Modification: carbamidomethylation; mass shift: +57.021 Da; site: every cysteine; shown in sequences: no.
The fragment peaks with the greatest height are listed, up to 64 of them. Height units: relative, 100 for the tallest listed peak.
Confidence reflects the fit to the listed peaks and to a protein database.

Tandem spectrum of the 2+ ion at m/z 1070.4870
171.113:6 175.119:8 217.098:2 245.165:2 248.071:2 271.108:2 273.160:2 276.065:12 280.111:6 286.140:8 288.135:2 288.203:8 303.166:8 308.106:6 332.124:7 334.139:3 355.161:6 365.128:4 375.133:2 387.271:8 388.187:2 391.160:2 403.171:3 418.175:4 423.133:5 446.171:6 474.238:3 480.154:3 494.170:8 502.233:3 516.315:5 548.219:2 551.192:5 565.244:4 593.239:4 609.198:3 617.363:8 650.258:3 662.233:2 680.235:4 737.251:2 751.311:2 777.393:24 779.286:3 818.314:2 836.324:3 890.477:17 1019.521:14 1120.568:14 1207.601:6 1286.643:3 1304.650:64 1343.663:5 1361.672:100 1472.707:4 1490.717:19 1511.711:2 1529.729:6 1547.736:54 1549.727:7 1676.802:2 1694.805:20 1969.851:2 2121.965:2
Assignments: y12 1361.672, y11 1304.650, y14 1547.736, y6 777.393, y15 1694.805, y13 1490.717, y7 890.477, y8 1019.521, y9 1120.568, internal DC 276.065, y3 387.271, b3 286.140, internal CFGE 494.170, y2 288.203, y5 617.363, y1 175.119, y10 1207.601, b4 446.171, internal CF-CO 280.111, y14-H2O 1529.729, b2 171.113, internal CF 308.106, internal DCF 423.133, y12-H2O 1343.663, y4 516.315, b5 593.239, y13-H2O 1472.707, a5 565.244, internal CFG 365.128, a4 418.175, b8 836.324, y11-H2O 1286.643, internal FGE 334.139, internal DCFG 480.154, b6 650.258, y17 1969.851, internal VDC 375.133, internal DC-CO 248.071, y15-H2O 1676.802, b8-H2O 818.314, internal FGEG 391.160
Peptide matches:
1. AVDCFGEGPSTEICTEVLR (99%)
Modifications: only the fixed ones
Formula: C89H142N24O33S2
Calculated monoisotopic mass: 2138.9613 Da
Precursor mass error: -0.8 ppm
Cleavages seen: 17 of 18
Source protein: Enoyl reductase (ER) domain-containing protein (BJF96_g7639, A0A2J8E3R8)
Species: Verticillium dahliae
Residues whose order the peaks leave open: A1-V2

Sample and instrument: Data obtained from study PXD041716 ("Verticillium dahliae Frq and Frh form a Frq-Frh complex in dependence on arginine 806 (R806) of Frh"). Taxon: Verticillium dahliae JR2. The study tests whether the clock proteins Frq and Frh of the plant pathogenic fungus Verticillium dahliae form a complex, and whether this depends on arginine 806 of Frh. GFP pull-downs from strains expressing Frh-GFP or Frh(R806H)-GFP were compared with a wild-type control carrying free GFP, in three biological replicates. Proteolysis was carried out with trypsin. Acquisition instrument: Q Exactive HF. Note that fragments of known charge are reported as if singly charged.